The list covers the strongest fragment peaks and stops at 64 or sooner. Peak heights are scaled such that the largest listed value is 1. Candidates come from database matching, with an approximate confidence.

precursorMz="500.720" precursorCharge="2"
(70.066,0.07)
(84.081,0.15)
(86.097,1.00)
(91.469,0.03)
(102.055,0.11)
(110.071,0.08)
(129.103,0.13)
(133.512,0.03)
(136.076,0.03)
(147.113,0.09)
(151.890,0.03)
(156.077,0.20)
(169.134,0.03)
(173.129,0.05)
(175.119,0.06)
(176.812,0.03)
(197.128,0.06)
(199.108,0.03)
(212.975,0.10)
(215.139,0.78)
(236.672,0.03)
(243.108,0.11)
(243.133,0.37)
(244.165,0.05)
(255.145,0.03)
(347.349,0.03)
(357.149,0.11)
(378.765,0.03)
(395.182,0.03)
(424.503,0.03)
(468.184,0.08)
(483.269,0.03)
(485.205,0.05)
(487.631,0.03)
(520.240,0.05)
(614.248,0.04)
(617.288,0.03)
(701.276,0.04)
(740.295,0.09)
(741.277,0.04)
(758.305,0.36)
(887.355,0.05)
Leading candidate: LEGSEQNSH
Reliability: very strong
Modifications: none
Bonds covered: 8 of 8
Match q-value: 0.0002
Neutral mass: 999.425 Da
Termini: one end was not made by the enzyme
Residues the ladder does not order: none
Ions assigned: 86.097 imm. L/I, 102.055 imm. E, 110.071 imm. H, 156.077 y1, 215.139 a2, 243.108 y2, 243.133 b2, 357.149 y3, 468.184 y4-NH3, 485.205 y4, 614.248 y5, 701.276 y6, 740.295 y7-H2O, 741.277 y7-NH3, 758.305 y7, 887.355 y8

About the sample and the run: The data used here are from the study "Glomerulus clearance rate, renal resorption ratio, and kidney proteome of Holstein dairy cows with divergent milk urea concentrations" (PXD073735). Species sampled: Bos taurus. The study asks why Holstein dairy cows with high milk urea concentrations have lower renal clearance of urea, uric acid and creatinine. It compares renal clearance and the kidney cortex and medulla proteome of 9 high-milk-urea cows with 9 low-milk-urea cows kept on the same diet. Sample details: strain: German Holstein; material: kidney cortex and medulla; medium: total mixed ration, 15% crude protein. Cleaved with trypsin. Spectra from Q Exactive HF.